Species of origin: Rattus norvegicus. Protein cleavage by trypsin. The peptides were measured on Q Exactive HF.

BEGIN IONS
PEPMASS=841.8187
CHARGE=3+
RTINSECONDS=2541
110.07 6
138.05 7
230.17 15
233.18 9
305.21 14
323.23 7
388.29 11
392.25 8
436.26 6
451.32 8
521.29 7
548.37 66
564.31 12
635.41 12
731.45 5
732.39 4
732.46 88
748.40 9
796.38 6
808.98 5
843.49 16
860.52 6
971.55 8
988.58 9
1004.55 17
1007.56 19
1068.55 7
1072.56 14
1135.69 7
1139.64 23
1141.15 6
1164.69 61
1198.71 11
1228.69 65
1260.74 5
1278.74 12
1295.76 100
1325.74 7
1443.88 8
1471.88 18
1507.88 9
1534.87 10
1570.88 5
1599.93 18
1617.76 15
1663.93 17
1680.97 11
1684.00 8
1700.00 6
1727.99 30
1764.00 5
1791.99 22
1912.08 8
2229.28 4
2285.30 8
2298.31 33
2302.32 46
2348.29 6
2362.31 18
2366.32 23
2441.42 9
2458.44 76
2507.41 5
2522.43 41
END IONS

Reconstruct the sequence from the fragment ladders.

For the precursor at m/z 841.8187 in charge state 3+, the neutral mass is 2522.434 Da.

Starting from water plus a proton (19.018), the y series reads from the C-terminus:
y1 451.32: +432.30 = K(+304.21)
y2 548.37: +97.05 = P
y3 635.41: +87.04 = S
y4 732.46: +97.05 = P
y5 860.52: +128.06 = Q
y6 988.58: +128.06 = Q
y8 1198.71: +210.13 = tentatively L/I + P, order unknown
y9 1295.76: +97.05 = P
Intact peptide (MH+) less the final y ion: 1227.68 = a gap of unknown composition

The b-ion series, read from the N-terminus, with a start of 1.007 (one proton):
b1 392.25: +391.24 = S with the terminal +304.21
b2 521.29: +129.04 = E
b ion 796.38: +275.09 = tentatively M(+15.99) + Q, order unknown
b ion 1228.69: +432.31 = K(+304.21)
b ion 1325.74: +97.05 = P
b ion 1663.93: +338.19 = a gap of unknown composition
b ion 1791.99: +128.06 = Q

Combined: [TMTpro]-SE[gap 275.09]K[TMTpro]P[gap 210.13]QQPSPK[TMTpro]. These steps give only the mass of each gap.

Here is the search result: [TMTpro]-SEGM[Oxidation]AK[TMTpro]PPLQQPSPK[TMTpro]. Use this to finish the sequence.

275.09: GM[Oxidation]A, 275.094 by calculation
210.13: PL, 210.137 by calculation
Total: 2522.435 Da calculated, 2522.434 Da from the precursor.

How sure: near certain, 99%
Annotated peaks: {"y1": 451.32, "y2": 548.37, "y3": 635.41, "y4": 732.46, "y5": 860.52, "y6": 988.58, "y8": 1198.71, "y9": 1295.76, "b1": 392.25, "b2": 521.29, "b5": 796.38, "b6": 1228.69, "b7": 1325.74, "b10": 1663.93, "b11": 1791.99, "y5-NH3": 843.49, "y6-NH3": 971.55, "y9-NH3": 1278.74, "b5-CH4SO": 732.39, "b6-CH4SO": 1164.69, "b9-CH4SO": 1471.88, "b10-CH4SO": 1599.93, "b11-CH4SO": 1727.99, "b13-CH4SO": 1912.08, "a11": 1764.00, "int PPLQ": 436.26, "int PPLQQ": 564.31, "whole tag": 305.21}